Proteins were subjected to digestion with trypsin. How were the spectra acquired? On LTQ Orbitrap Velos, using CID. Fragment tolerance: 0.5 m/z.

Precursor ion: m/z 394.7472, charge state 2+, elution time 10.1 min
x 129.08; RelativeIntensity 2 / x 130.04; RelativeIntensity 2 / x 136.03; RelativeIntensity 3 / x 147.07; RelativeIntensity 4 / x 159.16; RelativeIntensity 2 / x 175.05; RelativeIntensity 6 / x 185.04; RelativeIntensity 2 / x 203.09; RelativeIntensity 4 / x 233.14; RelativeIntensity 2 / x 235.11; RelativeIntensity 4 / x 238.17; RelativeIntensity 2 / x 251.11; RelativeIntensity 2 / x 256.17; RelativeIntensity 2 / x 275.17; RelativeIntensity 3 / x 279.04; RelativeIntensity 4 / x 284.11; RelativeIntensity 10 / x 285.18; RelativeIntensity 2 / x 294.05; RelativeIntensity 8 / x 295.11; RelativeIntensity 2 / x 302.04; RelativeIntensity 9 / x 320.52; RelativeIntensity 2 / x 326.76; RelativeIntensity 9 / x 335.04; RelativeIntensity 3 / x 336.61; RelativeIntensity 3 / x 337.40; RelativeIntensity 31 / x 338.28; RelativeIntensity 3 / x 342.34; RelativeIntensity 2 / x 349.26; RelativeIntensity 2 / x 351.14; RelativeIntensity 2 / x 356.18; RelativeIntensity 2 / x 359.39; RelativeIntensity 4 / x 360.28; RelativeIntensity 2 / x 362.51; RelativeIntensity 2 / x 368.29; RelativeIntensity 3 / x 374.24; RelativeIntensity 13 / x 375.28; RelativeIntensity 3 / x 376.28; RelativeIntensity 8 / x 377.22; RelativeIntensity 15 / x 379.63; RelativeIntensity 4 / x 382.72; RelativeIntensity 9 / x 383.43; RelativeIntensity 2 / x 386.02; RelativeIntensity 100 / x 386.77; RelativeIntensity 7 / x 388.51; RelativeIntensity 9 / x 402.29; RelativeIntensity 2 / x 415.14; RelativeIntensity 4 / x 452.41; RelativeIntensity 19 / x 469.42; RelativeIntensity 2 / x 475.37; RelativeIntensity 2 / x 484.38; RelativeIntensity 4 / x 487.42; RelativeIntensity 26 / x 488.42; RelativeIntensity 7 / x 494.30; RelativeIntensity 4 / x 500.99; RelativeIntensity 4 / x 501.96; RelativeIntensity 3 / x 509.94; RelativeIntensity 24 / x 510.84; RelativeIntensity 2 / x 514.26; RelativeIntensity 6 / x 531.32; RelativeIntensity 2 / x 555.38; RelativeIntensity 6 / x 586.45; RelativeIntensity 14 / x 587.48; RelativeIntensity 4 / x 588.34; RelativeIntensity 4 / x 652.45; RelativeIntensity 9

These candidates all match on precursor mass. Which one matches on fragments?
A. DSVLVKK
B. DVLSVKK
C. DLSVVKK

Choice A, DSVLVKK.

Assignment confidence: 0.99
Matched peaks: 129.08 [y1-18], 147.07 [y1], 175.05 [a2], 185.04 [b2-18], 203.09 [b2], 275.17 [y2], 284.11 [b3-18], 302.04 [b3], 337.40 [y6^2], 374.24 [y3], 375.28 [y3+i], 386.02 [precursor-18^2], 415.14 [b4], 487.42 [y4], 488.42 [y4+i], 514.26 [b5], 586.45 [y5], 587.48 [y5+i]